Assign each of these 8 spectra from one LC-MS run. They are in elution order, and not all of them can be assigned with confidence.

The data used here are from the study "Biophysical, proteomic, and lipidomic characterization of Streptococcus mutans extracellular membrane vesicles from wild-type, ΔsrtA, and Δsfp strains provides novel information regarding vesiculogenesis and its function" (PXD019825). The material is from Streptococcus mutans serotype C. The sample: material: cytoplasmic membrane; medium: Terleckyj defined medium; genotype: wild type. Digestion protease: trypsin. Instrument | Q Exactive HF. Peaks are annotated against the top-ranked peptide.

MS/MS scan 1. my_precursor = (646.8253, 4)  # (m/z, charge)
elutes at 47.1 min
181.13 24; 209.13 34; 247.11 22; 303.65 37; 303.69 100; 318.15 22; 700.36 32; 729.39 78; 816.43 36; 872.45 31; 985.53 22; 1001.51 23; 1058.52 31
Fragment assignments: b2 (247.11), b3 (318.15), y6 (729.39), y7 (816.43), y9 (1001.51), y10 (1058.52)
Candidates, best first:
1. VM[Oxidation]APNDPDRTVTVIGNASPDDKVR picked at isotope +1, probability 80%
2. VM[Oxidation]APN[Deamidated]DPDRTVTVIGNASPDDKVR, probability 10%
The 1 Da shift has two readings: isotope or deamidation.

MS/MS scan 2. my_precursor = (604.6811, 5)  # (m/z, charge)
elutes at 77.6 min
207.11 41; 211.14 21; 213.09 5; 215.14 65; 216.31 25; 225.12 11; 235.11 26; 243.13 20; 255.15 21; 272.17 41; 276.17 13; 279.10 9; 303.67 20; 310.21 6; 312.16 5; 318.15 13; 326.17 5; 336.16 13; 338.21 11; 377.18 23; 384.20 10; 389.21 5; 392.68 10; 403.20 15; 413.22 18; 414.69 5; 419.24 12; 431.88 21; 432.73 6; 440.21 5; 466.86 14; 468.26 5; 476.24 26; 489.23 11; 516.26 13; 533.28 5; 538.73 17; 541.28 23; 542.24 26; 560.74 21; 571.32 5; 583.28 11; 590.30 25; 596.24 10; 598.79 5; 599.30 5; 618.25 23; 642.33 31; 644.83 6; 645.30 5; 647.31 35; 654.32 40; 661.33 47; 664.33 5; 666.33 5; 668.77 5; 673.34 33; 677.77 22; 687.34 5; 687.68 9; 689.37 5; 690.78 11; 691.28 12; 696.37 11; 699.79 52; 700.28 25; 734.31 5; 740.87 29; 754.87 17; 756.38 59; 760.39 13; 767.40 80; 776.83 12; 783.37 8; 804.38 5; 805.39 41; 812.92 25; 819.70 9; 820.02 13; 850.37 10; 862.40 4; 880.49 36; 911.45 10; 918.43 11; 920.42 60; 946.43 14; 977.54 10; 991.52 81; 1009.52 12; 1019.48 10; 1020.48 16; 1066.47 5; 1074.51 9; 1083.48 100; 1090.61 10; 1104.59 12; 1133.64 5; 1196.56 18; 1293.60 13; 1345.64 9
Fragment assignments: a2 (207.11), b2 (235.11), y2-NH3 (255.15), y2 (272.17), b3-H2O (318.15), b3 (336.16), y3 (419.24), y4-NH3 (516.26), y4 (533.28), b14+++ (541.28), y9++ (560.74), y5 (590.30), y10++ (618.25), b11++ (644.83), b12-H2O++ (664.33), b12++ (673.34), y6 (689.37), y11-H2O++ (690.78), y11-NH3++ (691.28), y11++ (699.79), b13++ (754.87), y20+++ (819.70), y21+++ (862.40)
Candidates, best first:
1. YATVKPIRDEDGYIYDYETVGNFPR with a calcium ion in place of two protons (+37.947 Da); the site is not settled, probability 90%

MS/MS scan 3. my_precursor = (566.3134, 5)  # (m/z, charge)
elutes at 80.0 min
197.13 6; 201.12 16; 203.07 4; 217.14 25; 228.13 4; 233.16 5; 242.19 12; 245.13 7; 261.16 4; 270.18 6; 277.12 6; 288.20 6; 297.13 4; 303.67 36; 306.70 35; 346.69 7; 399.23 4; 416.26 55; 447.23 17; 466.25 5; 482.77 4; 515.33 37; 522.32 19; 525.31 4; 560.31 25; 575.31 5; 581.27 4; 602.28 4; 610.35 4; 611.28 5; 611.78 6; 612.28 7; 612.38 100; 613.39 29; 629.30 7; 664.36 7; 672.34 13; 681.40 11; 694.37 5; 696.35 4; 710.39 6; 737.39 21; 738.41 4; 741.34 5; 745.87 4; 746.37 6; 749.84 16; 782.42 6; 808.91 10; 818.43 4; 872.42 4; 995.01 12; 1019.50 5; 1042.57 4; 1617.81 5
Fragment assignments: internal PV (197.13), internal IS (201.12), internal SN[Deamidated] (203.07), a2 (217.14), internal LN (228.13), internal IF-CO (233.16), internal LK (242.19), b2 (245.13), internal IF (261.16), y2 (288.20), y5++ (306.70), y3-NH3 (399.23), y3 (416.26), y4 (515.33), y5 (612.38), b6 (672.34), b18++ (995.01)
Candidates, best first:
1. MLKPSN[Deamidated]GKIFIKGEEISDLNPVQLR, probability 85%
Formula: C126H211N33O38S
Calculated mass: 2826.5314 Da
Error: -0.3 ppm
Order not fixed by the main ion series: M1-L2, K3-N6, G7-D18, L19-N20, L24-R25

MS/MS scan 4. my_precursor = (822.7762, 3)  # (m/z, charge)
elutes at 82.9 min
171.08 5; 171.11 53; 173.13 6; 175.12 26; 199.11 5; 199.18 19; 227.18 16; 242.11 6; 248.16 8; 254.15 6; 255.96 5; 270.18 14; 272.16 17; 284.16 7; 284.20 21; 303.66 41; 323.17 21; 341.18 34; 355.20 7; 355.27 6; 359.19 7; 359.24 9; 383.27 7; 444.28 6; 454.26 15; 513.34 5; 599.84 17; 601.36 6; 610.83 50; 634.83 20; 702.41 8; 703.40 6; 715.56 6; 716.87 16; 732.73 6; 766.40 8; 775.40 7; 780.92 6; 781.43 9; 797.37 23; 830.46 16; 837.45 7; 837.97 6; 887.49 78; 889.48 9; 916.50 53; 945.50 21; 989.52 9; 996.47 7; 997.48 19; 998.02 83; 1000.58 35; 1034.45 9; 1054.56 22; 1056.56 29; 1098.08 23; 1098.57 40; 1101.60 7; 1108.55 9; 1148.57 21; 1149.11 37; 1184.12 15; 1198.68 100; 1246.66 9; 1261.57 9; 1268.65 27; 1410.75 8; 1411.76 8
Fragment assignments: b2 (171.11), y1 (175.12), internal PT (199.11), b3-H2O (254.15), b3 (272.16), b4-H2O (341.18), b4 (359.19), y3 (359.24), b5-H2O (454.26), y11++ (599.84), y5 (601.36), b12++ (634.83), y6 (702.41), y13++ (716.87), b8-H2O (775.40), y14++ (780.92), y7 (830.46), y15++ (837.45), y8 (887.49), y17++ (916.50), y18-NH3++ (989.52), y18++ (998.02), y9 (1000.58), y20++ (1098.08), y22++ (1184.12), y11 (1198.68), b12 (1268.65)
Candidates, best first:
1. VATSIYGTIKPDPTLGQTIEIAR with a sodium ion in place of a proton (+21.982 Da) (unlocalised), probability 90%

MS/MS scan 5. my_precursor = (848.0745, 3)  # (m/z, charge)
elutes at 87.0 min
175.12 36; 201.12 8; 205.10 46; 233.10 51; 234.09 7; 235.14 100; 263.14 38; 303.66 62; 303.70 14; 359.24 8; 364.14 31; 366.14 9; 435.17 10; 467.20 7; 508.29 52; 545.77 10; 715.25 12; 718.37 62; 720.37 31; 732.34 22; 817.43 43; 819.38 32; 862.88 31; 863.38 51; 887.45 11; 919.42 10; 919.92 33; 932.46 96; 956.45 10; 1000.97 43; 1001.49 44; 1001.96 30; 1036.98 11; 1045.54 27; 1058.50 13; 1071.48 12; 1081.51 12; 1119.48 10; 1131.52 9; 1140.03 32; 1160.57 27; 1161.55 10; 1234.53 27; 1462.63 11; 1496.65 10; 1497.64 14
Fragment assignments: y1 (175.12), a2 (235.14), b2 (263.14), y3 (359.24), y6 (718.37), y7 (817.43), b15++ (862.88), b15++ iso1 (863.38), y8 (932.46), y9 (1045.54), y19++ (1058.50), b9 (1081.51), y20-NH3++ (1131.52), y20++ (1140.03), y10 (1160.57), b13 (1496.65)
Candidates, best first:
1. VYYN[Deamidated]GRLVDANDDIDVNNMALR picked at isotope +1, probability 50%
2. VYYNGRLVDAN[Deamidated]DDIDVNNMALR picked at isotope +1, probability 35%

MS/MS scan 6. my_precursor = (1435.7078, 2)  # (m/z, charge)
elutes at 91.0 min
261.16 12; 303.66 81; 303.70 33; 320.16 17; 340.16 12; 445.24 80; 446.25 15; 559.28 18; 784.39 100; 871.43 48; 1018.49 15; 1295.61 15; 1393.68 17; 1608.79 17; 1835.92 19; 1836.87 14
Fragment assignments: y2 (261.16), b3 (320.16), internal PGAN (340.16), y4 (445.24), y5 (559.28), y8 (784.39), y9 (871.43), y10 (1018.49), y13 (1393.68), y15 (1608.79), y17 (1835.92)
Candidates, best first:
1. GVYLNEDGSVNLSKVEFFSPGANPSNK picked at isotope +1, probability 90%
Formula: C127H193N33O43
Calculated mass: 2868.3930 Da
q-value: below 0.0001
Order not fixed by the main ion series: G1-Y3, L4-V10, N11-L12, S13-K14, V15-F17, P20-A22, P24-S25, N26-K27

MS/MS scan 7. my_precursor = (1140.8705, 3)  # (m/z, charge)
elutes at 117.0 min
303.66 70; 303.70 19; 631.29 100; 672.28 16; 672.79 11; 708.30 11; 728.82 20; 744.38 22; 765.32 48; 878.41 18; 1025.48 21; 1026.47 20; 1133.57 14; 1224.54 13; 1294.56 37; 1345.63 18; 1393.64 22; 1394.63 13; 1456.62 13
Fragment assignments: y5 (631.29), b12++ (672.28), b13++ (728.82), y6 (744.38), b7-H2O (765.32), y11 (1294.56), y12 (1393.64), b26++ (1394.63), b13 (1456.62)
Candidates, best first:
1. QDSSVHETC[Carbamidomethyl]VAELLASANIVANYSDLPEEEK picked at isotope +2, probability 55%

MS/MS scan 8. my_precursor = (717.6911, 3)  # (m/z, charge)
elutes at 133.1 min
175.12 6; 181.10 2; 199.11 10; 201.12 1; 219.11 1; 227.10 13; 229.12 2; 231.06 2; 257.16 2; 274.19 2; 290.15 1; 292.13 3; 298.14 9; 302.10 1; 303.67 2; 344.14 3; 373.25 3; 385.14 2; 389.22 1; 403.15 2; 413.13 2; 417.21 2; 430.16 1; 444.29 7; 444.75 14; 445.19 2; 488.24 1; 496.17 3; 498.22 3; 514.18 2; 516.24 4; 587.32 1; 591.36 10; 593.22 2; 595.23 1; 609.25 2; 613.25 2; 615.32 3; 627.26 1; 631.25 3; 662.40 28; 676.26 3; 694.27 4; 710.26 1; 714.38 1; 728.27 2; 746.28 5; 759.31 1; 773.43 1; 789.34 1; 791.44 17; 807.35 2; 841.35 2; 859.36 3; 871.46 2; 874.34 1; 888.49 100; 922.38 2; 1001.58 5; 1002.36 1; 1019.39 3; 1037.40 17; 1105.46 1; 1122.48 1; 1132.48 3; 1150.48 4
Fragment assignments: y1 (175.12), internal PE-CO (199.11), internal LD-CO (201.12), internal AF (219.11), internal PE (227.10), internal LD (229.12), internal DD (231.06), y2-NH3 (257.16), y2 (274.19), internal AFA (290.15), b2 (292.13), internal PEA (298.14), internal N[Deamidated]GE (302.10), internal LDD (344.14), y3 (373.25), internal AFAV (389.22), internal N[Deamidated]GET (403.15), internal QN[Deamidated]GE (430.16), y4 (444.29), y8++ (444.75), internal TLDD (445.19), internal PEAFA (516.24), y5 (591.36), b5 (593.22), internal PEAFAV (615.32), y6 (662.40), b6-H2O (676.26), b6 (694.27), y7-H2O (773.43), b7-H2O (789.34), y7 (791.44), b7 (807.35), y8-NH3 (871.46), y8 (888.49), b8 (922.38), y9 (1001.58), b9-H2O (1019.39), b9 (1037.40), a10 (1122.48), b10-H2O (1132.48), b10 (1150.48)
Candidates, best first:
1. YQN[Deamidated]GETLDDLLPEAFAVVR, probability 95%
Formula: C96H147N23O33
Calculated mass: 2150.0532 Da
Error: -0.8 ppm
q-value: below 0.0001
Order not fixed by the main ion series: Y1-Q2, N3-E5